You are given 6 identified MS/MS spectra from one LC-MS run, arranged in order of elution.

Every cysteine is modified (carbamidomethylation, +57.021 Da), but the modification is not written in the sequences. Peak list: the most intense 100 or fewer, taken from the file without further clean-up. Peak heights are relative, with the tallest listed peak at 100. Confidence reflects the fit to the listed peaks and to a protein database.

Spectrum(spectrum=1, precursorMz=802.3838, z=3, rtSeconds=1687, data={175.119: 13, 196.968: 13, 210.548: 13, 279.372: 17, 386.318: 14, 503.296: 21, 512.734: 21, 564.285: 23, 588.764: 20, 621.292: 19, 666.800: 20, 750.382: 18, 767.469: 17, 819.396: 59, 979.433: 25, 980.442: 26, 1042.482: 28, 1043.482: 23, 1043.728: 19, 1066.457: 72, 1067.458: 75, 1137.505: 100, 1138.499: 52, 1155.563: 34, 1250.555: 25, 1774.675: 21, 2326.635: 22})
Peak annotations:
175.119	y(1) +R
503.296	y(4) +QTV
819.396	y(7) +SND
979.433	y(8) +C
1066.457	y(9) +S
1137.505	y(10) +A
1042.482	b(9)
1155.563	b(10) +L
512.734	b(9)-H2O(2+)
980.442	y(8) isotope
1043.482	b(9) isotope
1067.458	y(9) isotope
1138.499	y(10) isotope
Proposed peptides:
  [Carbamyl]-MVRPNQDGTLIASCSNDQTVR: probable, 90%

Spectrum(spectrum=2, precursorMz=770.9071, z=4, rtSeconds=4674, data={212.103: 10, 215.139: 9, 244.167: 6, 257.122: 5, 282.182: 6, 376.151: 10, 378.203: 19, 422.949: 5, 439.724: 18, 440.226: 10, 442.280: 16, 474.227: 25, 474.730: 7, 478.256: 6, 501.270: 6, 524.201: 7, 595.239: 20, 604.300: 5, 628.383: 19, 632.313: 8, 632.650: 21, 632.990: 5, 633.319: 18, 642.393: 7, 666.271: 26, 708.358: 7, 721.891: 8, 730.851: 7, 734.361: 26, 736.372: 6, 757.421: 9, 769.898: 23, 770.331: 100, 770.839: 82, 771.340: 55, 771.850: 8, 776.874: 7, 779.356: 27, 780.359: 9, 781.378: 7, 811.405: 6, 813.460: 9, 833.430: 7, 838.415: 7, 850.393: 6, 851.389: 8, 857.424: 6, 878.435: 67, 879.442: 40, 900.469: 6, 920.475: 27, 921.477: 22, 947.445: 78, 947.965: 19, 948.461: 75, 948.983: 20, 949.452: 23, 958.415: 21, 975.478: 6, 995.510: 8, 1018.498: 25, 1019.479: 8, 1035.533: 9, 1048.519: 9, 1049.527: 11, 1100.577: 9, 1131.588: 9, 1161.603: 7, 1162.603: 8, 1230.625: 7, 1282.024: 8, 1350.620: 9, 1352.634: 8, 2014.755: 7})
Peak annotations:
524.201	y(4)
595.239	y(5) +A
666.271	y(6) +A
779.356	y(7) +L
850.393	y(8) +A
947.445	y(9) +P
474.227	y(9)(2+)
1018.498	y(10) +A
1131.588	y(11) +L
1230.625	y(12) +V
257.122	b(2) +QQ
282.182	int(LAP)
474.730	y(9)(2+) isotope
780.359	y(7) isotope
Proposed peptides:
  QQLVDKHSTGGVGDKVSLVLAPALAACGCK via the M+1 peak: probable, 90%

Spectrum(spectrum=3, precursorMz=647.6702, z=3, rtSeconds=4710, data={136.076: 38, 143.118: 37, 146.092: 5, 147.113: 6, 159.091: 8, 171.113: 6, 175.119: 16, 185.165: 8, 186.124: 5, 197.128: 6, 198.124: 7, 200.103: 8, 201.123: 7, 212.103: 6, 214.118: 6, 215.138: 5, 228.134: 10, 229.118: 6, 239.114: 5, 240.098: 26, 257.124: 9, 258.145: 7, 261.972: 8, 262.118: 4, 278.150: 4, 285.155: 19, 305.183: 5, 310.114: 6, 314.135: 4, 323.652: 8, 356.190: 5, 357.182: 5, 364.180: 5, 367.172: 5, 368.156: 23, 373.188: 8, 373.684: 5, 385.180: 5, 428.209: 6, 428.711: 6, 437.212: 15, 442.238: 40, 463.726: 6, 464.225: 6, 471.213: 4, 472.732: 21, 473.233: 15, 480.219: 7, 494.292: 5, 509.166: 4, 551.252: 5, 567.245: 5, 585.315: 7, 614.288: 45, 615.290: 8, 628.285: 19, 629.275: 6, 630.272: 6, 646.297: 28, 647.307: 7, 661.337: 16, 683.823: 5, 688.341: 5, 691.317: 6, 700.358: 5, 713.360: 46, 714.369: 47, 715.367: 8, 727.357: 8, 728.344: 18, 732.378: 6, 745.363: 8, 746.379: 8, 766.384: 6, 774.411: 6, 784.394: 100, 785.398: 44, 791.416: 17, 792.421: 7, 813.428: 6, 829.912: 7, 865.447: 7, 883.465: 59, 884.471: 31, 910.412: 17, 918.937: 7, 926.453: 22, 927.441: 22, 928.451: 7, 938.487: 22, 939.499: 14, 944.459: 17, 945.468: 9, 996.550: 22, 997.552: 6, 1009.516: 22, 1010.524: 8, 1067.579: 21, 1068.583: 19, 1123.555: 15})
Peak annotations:
147.113	y(1) +K
305.183	y(3) +AS
442.238	y(4) +H
614.288	y(6) +GD
713.360	y(7) +V
357.182	y(7)(2+)
784.394	y(8) +A
883.465	y(9) +V
996.550	y(10) +L
1067.579	y(11) +A
257.124	b(2) +QQ
385.180	b(3) +Q
745.363	b(6) +FNV
944.459	b(8) +QA
766.384	y(8)-H2O
865.447	y(9)-H2O
239.114	b(2)-H2O
240.098	b(2)-NH3
367.172	b(3)-H2O
368.156	b(3)-NH3
628.285	b(5)-H2O
629.275	b(5)-NH3
727.357	b(6)-H2O
728.344	b(6)-NH3
926.453	b(8)-H2O
927.441	b(8)-NH3
143.118	int(VA-CO)
171.113	int(VA)
186.124	int(NV-CO)
200.103	int(QA)
214.118	int(NV)
228.134	int(VQ)
262.118	int(FN)
310.114	int(GDH)
615.290	y(6) isotope
714.369	y(7) isotope
715.367	y(7) 2nd isotope
785.398	y(8) isotope
884.471	y(9) isotope
928.451	b(8)-NH3 isotope
945.468	b(8) isotope
997.552	y(10) isotope
1068.583	y(11) isotope
Proposed peptides:
  QQQFNVQALVAVGDHASK via the M+1 peak: probable, 90%

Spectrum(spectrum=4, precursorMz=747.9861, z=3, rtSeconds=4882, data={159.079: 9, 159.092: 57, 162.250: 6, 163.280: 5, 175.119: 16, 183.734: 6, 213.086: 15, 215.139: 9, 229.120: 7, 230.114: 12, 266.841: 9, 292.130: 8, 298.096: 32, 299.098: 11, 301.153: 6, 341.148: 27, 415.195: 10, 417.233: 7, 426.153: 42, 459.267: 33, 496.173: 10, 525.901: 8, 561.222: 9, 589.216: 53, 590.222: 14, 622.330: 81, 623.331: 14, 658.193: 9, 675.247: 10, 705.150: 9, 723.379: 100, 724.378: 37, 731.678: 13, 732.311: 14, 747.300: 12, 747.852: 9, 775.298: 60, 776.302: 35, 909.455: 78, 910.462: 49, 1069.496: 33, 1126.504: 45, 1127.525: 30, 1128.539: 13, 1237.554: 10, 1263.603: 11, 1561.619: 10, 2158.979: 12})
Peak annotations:
175.119	y(1) +R
459.267	y(4) +GNI
622.330	y(5) +Y
723.379	y(6) +T
909.455	y(7) +W
1069.496	y(8) +C
1126.504	y(9) +G
298.096	b(2) +CH
426.153	b(3) +Q
589.216	b(4) +Y
775.298	b(5) +W
561.222	a(4)
747.300	a(5)
213.086	int(PD)
292.130	int(QY)
341.148	int(PDQ)
159.092	imm. W
299.098	b(2) isotope
590.222	b(4) isotope
623.331	y(5) isotope
724.378	y(6) isotope
776.302	b(5) isotope
910.462	y(7) isotope
Proposed peptides:
  CHQYWPDQGCWTYGNIR via the M+1 peak: probable, 90%

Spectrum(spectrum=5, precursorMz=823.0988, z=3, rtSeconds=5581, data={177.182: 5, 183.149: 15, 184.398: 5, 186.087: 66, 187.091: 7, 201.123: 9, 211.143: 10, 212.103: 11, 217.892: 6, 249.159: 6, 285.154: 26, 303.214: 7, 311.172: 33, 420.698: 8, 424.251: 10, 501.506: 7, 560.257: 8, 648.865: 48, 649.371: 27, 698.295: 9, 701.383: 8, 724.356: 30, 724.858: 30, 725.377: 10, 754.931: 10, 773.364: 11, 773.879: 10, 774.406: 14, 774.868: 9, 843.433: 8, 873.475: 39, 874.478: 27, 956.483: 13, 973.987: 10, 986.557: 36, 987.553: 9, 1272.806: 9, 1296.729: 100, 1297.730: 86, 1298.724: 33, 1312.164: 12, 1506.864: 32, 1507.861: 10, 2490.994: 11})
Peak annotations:
303.214	y(2) +RK
774.406	y(6)
873.475	y(7) +V
986.557	y(8) +I
1296.729	y(11) +PNV
648.865	y(11)(2+)
1506.864	y(13) +PL
186.087	b(2) +GQ
285.154	b(3) +V
183.149	int(PL-CO)
211.143	int(PL)
212.103	int(NP)
311.172	int(PNV)
424.251	int(LPNV)
187.091	b(2) isotope
649.371	y(11)(2+) isotope
874.478	y(7) isotope
987.553	y(8) isotope
1297.730	y(11) isotope
1298.724	y(11) 2nd isotope
1507.861	y(13) isotope
Proposed peptides:
  GQVFDQNGNPLPNVIVEVQDRK via the M+1 peak: probable, 90%

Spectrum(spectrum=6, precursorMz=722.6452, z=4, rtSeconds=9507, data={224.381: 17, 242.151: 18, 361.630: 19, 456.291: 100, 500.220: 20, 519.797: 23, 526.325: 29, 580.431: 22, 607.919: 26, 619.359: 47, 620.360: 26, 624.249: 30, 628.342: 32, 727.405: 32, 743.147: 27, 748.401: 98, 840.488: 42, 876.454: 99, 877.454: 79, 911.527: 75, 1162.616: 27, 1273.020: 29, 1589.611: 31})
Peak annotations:
456.291	y(4)
619.359	y(5) +Y
748.401	y(6) +E
876.454	y(7) +Q
628.342	b(5)
727.405	b(6) +V
840.488	b(7) +L
911.527	b(8) +A
242.151	int(QL)
620.360	y(5) isotope
877.454	y(7) isotope
Proposed peptides:
  TRQLEVLAQQIATLCATLQEYPAIR via the M+1 peak: probable, 90%

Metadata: The biological source of the sample is Homo sapiens. Peptides were generated by digestion with trypsin. Peptides were fragmented with HCD.